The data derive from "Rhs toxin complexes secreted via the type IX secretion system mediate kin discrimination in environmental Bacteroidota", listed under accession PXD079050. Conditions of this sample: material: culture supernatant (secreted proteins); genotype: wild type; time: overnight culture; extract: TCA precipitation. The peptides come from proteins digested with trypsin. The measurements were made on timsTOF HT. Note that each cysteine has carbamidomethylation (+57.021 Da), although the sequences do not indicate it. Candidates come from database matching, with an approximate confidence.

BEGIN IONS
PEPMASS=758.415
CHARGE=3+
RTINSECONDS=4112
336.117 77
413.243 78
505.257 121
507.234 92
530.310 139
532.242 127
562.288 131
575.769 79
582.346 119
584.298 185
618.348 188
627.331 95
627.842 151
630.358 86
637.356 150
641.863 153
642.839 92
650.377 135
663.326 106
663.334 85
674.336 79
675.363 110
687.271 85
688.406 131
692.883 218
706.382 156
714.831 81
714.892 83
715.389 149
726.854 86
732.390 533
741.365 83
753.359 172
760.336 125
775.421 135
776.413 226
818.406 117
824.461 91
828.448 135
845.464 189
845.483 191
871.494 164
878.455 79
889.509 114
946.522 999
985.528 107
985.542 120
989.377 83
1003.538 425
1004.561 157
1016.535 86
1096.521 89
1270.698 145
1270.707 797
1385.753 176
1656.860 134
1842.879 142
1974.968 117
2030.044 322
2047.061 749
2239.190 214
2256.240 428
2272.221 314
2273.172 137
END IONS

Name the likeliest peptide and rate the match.
IIYGDLTINPNITLNIEAGTK
Probability: 0.99
Lower-ranked matches: nothing close

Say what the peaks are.
y5+ at 505.257 | y6+ at 618.348 | y7+ at 732.390 | y8+ at 845.464 | y9+ at 946.522 | y10++ at 530.310 | y12+ at 1270.698 | y13++ at 692.883 | y19+ at 2047.061 | b5+ at 562.288 | b6+ at 675.363 | b7+ at 776.413 | b8+ at 889.509 | b9+ at 1003.538 | y8-NH3+ at 828.448 | y12-NH3++ at 627.331 | y19-NH3+ at 2030.044 | b8-H2O+ at 871.494 | b9-H2O+ at 985.542 | int(YGD) at 336.117

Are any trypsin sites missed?
There are none.

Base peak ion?
The peak at m/z 946.522 is assigned to y9+, which represents the last 9 residues (TLNIEAGTK), charge 1+.

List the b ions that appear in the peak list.
b5, b6, b7, b8 and b9.